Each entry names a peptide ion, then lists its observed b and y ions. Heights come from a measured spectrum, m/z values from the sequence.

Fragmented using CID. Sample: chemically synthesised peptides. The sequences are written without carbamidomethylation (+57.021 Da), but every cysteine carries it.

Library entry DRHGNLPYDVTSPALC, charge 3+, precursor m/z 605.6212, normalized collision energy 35
- 1355.6339 (1) (b12)
- 1268.6018 (1) (b11)
- 1167.5542 (1) (b10)
- 1122.5135 (1) (y10)
- 1068.4857 (4) (b9)
- 953.4588 (1) (b8)
- 862.3975 (1) (y8)
- 850.4147 (2) (y15 2+)
- 818.9075 (999) (b15 2+)
- 790.3954 (2) (b7)
- 772.3641 (1) (y14 2+)
- 762.3655 (322) (b14 2+)
- 747.3705 (10) (y7)
- 726.8469 (5) (b13 2+)
- 693.3427 (6) (b6)
- 678.3206 (54) (b12 2+)
- 648.3021 (5) (y6)
- 584.2807 (47) (b10 2+)
- 547.2545 (13) (y5)
- 534.7465 (12) (b9 2+)
- 477.2330 (4) (b8 2+)
- 466.2157 (1) (b4)
- 460.2224 (33) (y4)
- 409.1942 (1) (b3)
- 363.1697 (2) (y3)
- 347.1750 (3) (b6 2+)
- 292.1326 (54) (y2)
- 272.1353 (1) (b2)
- 179.0485 (38) (y1)

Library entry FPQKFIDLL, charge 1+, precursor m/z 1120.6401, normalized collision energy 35
- 989.5455 (999) (b8)
- 973.5717 (250) (y8)
- 876.5189 (679) (y7)
- 876.4614 (679) (b7)
- 761.4344 (598) (b6)
- 748.4603 (362) (y6)
- 648.3504 (290) (b5)
- 620.3654 (11) (y5)
- 501.2820 (310) (b4)
- 473.2970 (27) (y4)
- 373.1870 (89) (b3)

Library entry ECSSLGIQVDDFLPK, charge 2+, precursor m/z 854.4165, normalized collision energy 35
- 1578.7832 (9) (y14)
- 1561.7203 (14) (b14)
- 1464.6675 (231) (b13)
- 1418.7526 (119) (y13)
- 1351.5835 (53) (b12)
- 1331.7206 (61) (y12)
- 1244.6885 (167) (y11)
- 1204.5150 (40) (b11)
- 1131.6045 (931) (y10)
- 1089.4882 (65) (b10)
- 1074.5830 (221) (y9)
- 974.4612 (57) (b9)
- 961.4989 (999) (y8)
- 875.3928 (51) (b8)
- 833.4404 (364) (y7)
- 747.3342 (154) (b7)
- 734.3719 (302) (y6)
- 709.8799 (46) (y13 2+)
- 634.2501 (40) (b6)
- 622.8479 (37) (y11 2+)
- 619.3450 (108) (y5)
- 577.2286 (80) (b5)
- 537.7951 (10) (y9 2+)
- 504.3181 (54) (y4)
- 481.2531 (5) (y8 2+)
- 464.1446 (13) (b4)
- 417.2238 (4) (y7 2+)
- 377.1125 (18) (b3)
- 357.2496 (68) (y3)
- 290.0805 (31) (b2)
- 244.1656 (78) (y2)

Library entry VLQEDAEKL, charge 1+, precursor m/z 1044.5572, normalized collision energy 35
- 945.4888 (66) (y8)
- 913.4625 (248) (b8)
- 832.4047 (178) (y7)
- 785.3676 (999) (b7)
- 704.3461 (190) (y6)
- 656.3250 (372) (b6)
- 585.2878 (213) (b5)
- 575.3035 (269) (y5)
- 470.2609 (100) (b4)
- 460.2766 (218) (y4)
- 389.2395 (24) (y3)
- 341.2183 (43) (b3)

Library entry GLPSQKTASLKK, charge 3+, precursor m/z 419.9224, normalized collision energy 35
- 983.5520 (1) (b10)
- 903.5622 (1) (y8)
- 870.4680 (1) (b9)
- 783.4359 (1) (b8)
- 775.5036 (1) (y7)
- 712.3988 (1) (b7)
- 647.4086 (2) (y6)
- 611.3511 (1) (b6)
- 556.3271 (4) (b11 2+)
- 546.3610 (7) (y5)
- 544.3271 (999) (y10 2+)
- 495.8008 (18) (y9 2+)
- 492.2797 (1) (b10 2+)
- 483.2562 (1) (b5)
- 475.3239 (9) (y4)
- 452.2847 (3) (y8 2+)
- 392.2216 (5) (b8 2+)
- 388.2918 (2) (y3)
- 388.2554 (2) (y7 2+)
- 356.7030 (2) (b7 2+)
- 355.1976 (1) (b4)
- 324.2080 (3) (y6 2+)
- 306.1792 (1) (b6 2+)
- 275.2078 (1) (y2)
- 273.6841 (1) (y5 2+)
- 268.1656 (1) (b3)
- 238.1656 (2) (y4 2+)
- 194.6496 (1) (y3 2+)
- 171.1128 (57) (b2)
- 147.1128 (3) (y1)
- 138.1075 (1) (y2 2+)

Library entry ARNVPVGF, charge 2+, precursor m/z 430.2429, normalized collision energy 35
- 788.4413 (1) (y7)
- 694.3995 (336) (b7)
- 637.3780 (999) (b6)
- 632.3402 (12) (y6)
- 538.3096 (31) (b5)
- 518.2973 (6) (y5)
- 441.2568 (590) (b4)
- 419.2289 (608) (y4)
- 347.7034 (125) (b7 2+)
- 342.1884 (13) (b3)
- 322.1761 (23) (y3)
- 319.1927 (22) (b6 2+)
- 269.6584 (25) (b5 2+)
- 228.1455 (8) (b2)
- 223.1077 (602) (y2)
- 221.1321 (2) (b4 2+)
- 166.0863 (245) (y1)

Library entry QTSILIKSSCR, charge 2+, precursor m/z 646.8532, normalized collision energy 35
- 1164.6405 (118) (y10)
- 1118.5874 (112) (b10)
- 1063.5929 (150) (y9)
- 976.5608 (117) (y8)
- 958.5568 (31) (b9)
- 871.5247 (140) (b8)
- 863.4767 (223) (y7)
- 784.4927 (70) (b7)
- 750.3927 (433) (y6)
- 656.3978 (50) (b6)
- 582.8239 (999) (y10 2+)
- 543.3137 (345) (b5)
- 532.3000 (259) (y9 2+)
- 509.2137 (637) (y4)
- 479.7820 (29) (b9 2+)
- 436.2660 (14) (b8 2+)
- 432.2420 (58) (y7 2+)
- 422.1816 (114) (y3)
- 335.1496 (17) (y2)
- 319.1580 (48) (y5 2+)
- 317.1456 (117) (b3)
- 230.1135 (117) (b2)

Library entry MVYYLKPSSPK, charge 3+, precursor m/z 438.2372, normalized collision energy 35
- 1069.5387 (1) (b9)
- 919.5247 (1) (y8)
- 895.4746 (1) (b7)
- 798.4219 (4) (b6)
- 756.4614 (8) (y7)
- 670.3269 (27) (b5)
- 643.3774 (13) (y6)
- 591.3319 (672) (y10 2+)
- 557.2429 (13) (b4)
- 541.7977 (999) (y9 2+)
- 535.2729 (7) (b9 2+)
- 515.2824 (80) (y5)
- 460.2660 (81) (y8 2+)
- 448.2409 (13) (b7 2+)
- 418.2296 (20) (y4)
- 399.7146 (23) (b6 2+)
- 394.1795 (38) (b3)
- 378.7343 (15) (y7 2+)
- 331.1976 (2) (y3)
- 322.1923 (7) (y6 2+)
- 258.1448 (43) (y5 2+)
- 244.1656 (7) (y2)
- 231.1162 (159) (b2)
- 166.1024 (30) (y3 2+)
- 147.1128 (5) (y1)

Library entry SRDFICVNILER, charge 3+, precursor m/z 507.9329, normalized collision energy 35
- 1218.6300 (1) (b10)
- 1105.5459 (2) (b9)
- 992.4619 (67) (b8)
- 903.4717 (70) (y7)
- 878.4189 (78) (b7)
- 779.3505 (125) (b6)
- 743.4410 (225) (y6)
- 717.8798 (8) (y11 2+)
- 674.3399 (124) (b11 2+)
- 644.3726 (536) (y5)
- 639.8292 (19) (y10 2+)
- 619.3198 (203) (b5)
- 609.8186 (181) (b10 2+)
- 582.3157 (120) (y9 2+)
- 553.2766 (999) (b9 2+)
- 530.3297 (209) (y4)
- 496.7346 (525) (b8 2+)
- 452.2395 (245) (y7 2+)
- 439.7131 (687) (b7 2+)
- 417.2456 (819) (y3)
- 390.1789 (345) (b6 2+)
- 372.2242 (139) (y6 2+)
- 359.1674 (50) (b3)
- 322.6899 (142) (y5 2+)
- 310.1635 (71) (b5 2+)
- 304.1616 (182) (y2)
- 265.6685 (16) (y4 2+)
- 244.1404 (18) (b2)
- 209.1264 (5) (y3 2+)
- 175.1190 (36) (y1)